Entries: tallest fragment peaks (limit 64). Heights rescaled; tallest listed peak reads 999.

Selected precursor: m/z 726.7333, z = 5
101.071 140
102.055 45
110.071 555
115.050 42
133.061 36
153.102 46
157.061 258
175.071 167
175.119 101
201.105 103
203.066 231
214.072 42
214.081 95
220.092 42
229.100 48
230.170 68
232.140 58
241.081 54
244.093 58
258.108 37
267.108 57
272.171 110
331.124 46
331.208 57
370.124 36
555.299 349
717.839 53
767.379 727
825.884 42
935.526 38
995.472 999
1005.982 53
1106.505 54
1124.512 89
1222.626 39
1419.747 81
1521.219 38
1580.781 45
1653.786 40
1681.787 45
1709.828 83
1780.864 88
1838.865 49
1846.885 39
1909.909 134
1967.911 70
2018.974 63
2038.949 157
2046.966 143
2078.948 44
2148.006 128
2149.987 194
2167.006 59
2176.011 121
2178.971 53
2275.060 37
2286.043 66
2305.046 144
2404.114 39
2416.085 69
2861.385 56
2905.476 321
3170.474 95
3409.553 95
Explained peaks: 101.071 [imm Q] | 102.055 [imm E] | 110.071 [imm H] | 175.071 [a2] | 175.119 [y1] | 201.105 [internal-PM-CO] | 203.066 [b2] | 229.100 [internal-PM] | 230.170 [whole tag] | 232.140 [y2] | 244.093 [internal-DQ] | 258.108 [internal-QE] | 267.108 [internal-HE] | 331.124 [b3] | 331.208 [y3] | 555.299 [y5] | 767.379 [y7] | 995.472 [y9] | 1106.505 [y10-H2O] | 1124.512 [y10] | 1521.219 [y26^2] | 3170.474 [y27] | 3409.553 [y29-H2O]
Ranking:
  SDQEEAEGPRAEEDK(+229.16)PDGQAHEPMPDSHVGR (probable, 90%)
Elemental formula: C145[13C]4H230N45[15N]O58S
Monoisotopic mass: 3628.6287 Da
Error: +0.4 ppm
Explained intensity: 56%
Bonds covered: 11 of 30
Protein's organism: Homo sapiens
Measured neutral mass: 3628.630 Da

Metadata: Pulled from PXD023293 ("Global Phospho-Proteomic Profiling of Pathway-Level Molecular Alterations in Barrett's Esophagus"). organism=Homo sapiens. The sample: material: esophageal biopsy; multiplexed: Barrett's esophagus, paired adjacent normal and non-Barrett's control biopsies. The peptides result from digestion with trypsin. What were the spectra measured on? Q Exactive HF-X. Where isotope peaks gave a fragment's charge, it was converted to its singly charged m/z.